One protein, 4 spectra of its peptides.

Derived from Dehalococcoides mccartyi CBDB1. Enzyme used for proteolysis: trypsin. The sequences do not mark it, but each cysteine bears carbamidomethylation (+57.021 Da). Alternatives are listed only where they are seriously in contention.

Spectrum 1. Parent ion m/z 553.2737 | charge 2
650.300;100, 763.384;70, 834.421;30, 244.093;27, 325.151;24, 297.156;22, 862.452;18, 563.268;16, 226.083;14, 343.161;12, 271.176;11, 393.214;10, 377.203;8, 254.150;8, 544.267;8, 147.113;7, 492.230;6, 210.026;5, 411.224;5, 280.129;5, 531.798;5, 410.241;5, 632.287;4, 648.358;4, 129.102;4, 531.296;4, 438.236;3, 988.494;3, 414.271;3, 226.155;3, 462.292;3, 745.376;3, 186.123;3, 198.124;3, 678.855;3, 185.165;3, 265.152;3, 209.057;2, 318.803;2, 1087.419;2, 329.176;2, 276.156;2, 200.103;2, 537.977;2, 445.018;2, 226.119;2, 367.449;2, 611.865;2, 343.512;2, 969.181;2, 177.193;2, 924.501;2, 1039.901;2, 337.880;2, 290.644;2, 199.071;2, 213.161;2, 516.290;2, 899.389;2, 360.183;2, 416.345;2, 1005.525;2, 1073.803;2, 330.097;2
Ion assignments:
147.113	y1
276.156	y2
377.203	y3
492.230	y4
563.268	y5
650.300	y6
763.384	y7
862.452	y8
244.093	b2
343.161	b3
129.102	y1-18
632.287	y6-18
745.376	y7-18
226.083	b2-18
325.151	b3-18
438.236	b4-18
544.267	p-18^2
185.165	internal VI-28
213.161	internal VI
Proposed peptides:
* ENVISADTEK, probability 0.99

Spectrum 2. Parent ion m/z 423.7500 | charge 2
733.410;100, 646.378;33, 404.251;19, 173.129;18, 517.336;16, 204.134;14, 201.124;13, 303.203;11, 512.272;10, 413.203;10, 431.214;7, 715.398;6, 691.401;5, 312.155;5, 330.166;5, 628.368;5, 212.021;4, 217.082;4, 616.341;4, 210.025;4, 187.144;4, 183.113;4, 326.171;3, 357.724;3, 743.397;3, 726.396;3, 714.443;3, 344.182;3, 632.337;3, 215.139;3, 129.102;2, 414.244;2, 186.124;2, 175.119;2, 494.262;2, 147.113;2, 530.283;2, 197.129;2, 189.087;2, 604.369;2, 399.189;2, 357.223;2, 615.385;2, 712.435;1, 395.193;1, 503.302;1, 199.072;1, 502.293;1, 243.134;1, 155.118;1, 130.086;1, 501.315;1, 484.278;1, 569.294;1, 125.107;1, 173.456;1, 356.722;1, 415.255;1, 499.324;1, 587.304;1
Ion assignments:
147.113	y1
204.134	y2
303.203	y3
404.251	y4
517.336	y5
646.378	y6
733.410	y7
201.124	b2
330.166	b3
129.102	y1-18
130.086	y1-17
186.124	y2-18
499.324	y5-18
628.368	y6-18
715.398	y7-18
183.113	b2-18
312.155	b3-18
173.129	a2
187.144	internal IT-28
189.087	internal SE-28
197.129	internal IT-18
199.072	internal SE-18
215.139	internal IT
217.082	internal SE
243.134	internal EI
326.171	internal EIT-18
344.182	internal EIT
431.214	internal SEIT
Proposed peptides:
* ISEITVGK, probability 0.99

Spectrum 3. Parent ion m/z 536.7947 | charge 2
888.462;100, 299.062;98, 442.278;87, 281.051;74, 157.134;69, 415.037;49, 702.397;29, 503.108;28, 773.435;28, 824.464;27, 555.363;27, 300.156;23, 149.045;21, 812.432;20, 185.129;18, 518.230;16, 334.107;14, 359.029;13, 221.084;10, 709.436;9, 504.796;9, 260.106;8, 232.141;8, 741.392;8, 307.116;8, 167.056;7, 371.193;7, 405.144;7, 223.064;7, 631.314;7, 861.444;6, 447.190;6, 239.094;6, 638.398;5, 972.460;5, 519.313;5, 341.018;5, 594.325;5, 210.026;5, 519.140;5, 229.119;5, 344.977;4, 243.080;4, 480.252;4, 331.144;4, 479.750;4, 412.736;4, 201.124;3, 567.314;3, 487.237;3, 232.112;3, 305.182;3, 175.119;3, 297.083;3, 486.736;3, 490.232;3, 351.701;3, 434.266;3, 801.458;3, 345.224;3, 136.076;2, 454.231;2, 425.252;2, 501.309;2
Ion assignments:
175.119	y1
232.141	y2
345.224	y3
442.278	y4
555.363	y5
702.397	y6
351.701	y6^2
773.435	y7
888.462	y8
185.129	b2
300.156	b3
371.193	b4
518.230	b5
631.314	b6
425.252	y4-17
638.398	y6-64
709.436	y7-64
824.464	y8-64
454.231	b5-64
567.314	b6-64
157.134	a2
490.232	a5
504.796	p-64^2
201.124	internal ID-28
229.119	internal ID
334.107	internal DAM[Oxidation]
447.190	internal IDAM[Oxidation]
Proposed peptides:
* AIDAM[Oxidation]IPIGR, probability 0.99
Likely also present: VCAFFAATGK (2+), giving b2 260.106, y3 305.182, b3 331.144, y6 594.325, y7 741.392, y8 812.432, y9 972.460

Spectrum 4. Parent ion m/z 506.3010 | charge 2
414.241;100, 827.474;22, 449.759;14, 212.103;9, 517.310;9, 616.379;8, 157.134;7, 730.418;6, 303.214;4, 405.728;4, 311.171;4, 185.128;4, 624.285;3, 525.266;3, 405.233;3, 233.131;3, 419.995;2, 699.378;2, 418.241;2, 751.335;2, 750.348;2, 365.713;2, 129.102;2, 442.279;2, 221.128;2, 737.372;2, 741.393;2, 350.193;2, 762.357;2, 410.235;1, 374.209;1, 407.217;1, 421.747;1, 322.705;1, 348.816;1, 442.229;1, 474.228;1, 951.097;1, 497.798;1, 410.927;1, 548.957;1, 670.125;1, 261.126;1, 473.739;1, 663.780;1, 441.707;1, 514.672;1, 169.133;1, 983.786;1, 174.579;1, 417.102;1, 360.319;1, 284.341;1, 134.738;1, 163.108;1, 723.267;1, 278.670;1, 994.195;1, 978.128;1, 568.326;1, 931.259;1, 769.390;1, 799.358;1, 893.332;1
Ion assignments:
303.214	y2
418.241	y3
517.310	y4
616.379	y5
730.418	y6
365.713	y6^2
827.474	y7
414.241	y7^2
449.759	y8^2
185.128	b2
129.102	y1-18
405.233	y7-18^2
405.728	y7-17^2
157.134	a2
212.103	internal PN
311.171	internal PNV
525.266	internal PNVVD
Proposed peptides:
* IAPNVVDRK, probability 0.99

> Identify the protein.
ATP synthase subunit alpha (atpA, Q3ZZT9).

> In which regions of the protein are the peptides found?
ISEITVGK (94-101), IAPNVVDRK (132-140), AIDAMIPIGR (152-161), ENVISADTEK (479-488).

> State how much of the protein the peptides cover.
In residues: 37 of 503, or 7%.